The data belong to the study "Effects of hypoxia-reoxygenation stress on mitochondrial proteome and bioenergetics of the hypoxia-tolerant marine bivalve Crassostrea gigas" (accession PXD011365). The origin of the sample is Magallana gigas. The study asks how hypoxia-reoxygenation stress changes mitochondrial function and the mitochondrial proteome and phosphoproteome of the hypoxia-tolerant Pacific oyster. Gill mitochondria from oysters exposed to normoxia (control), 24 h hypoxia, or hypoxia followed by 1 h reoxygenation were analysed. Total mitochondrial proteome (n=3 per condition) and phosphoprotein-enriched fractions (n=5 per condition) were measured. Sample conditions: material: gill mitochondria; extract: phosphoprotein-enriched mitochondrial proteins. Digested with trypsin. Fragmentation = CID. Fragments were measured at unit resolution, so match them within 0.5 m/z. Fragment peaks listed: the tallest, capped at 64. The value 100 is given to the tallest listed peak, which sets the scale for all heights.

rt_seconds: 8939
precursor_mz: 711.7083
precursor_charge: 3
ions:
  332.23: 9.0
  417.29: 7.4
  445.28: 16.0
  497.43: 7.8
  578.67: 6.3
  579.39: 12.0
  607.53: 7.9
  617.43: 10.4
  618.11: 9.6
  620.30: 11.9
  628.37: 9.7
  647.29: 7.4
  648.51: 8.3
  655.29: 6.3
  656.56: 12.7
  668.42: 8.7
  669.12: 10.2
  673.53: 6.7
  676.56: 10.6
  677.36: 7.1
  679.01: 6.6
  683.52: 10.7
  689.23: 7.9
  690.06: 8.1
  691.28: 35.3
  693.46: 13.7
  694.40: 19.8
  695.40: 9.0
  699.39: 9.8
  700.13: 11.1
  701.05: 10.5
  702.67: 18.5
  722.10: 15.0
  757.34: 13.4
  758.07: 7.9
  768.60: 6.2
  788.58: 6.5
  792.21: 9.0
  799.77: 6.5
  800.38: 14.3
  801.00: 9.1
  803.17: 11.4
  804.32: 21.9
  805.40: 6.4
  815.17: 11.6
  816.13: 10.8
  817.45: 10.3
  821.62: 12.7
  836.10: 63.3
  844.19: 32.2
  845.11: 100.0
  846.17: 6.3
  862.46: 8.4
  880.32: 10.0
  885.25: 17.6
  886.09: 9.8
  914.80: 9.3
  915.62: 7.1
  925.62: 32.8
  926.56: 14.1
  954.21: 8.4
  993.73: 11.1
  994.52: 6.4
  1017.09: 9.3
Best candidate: LAFLPPEPTYSLIADEAGTK
Estimated confidence: highly likely, 90%
Lower-ranked matches: none
Elemental formula: C99H153N21O31 | Share of listed intensity explained: 39% | Protein match: palmitoyl-protein hydrolase (A0A8W8I4F8) | Residues: 26-45 | Organism: Magallana gigas | Precursor neutral mass: 2132.103 Da | Stretches of unproven order: L1-F3, P5-E7, P8-L12, E16-K20
Peak identities:
332.23	b3
417.29	a4
445.28	b4
620.30	y6
656.56	b12-H2O++
683.52	y13++
691.28	y7
722.10	b13++
757.34	b14++
768.60	b7
804.32	y8
805.40	y8 iso1
815.17	b15++
836.10	y16-H2O++
845.11	y16++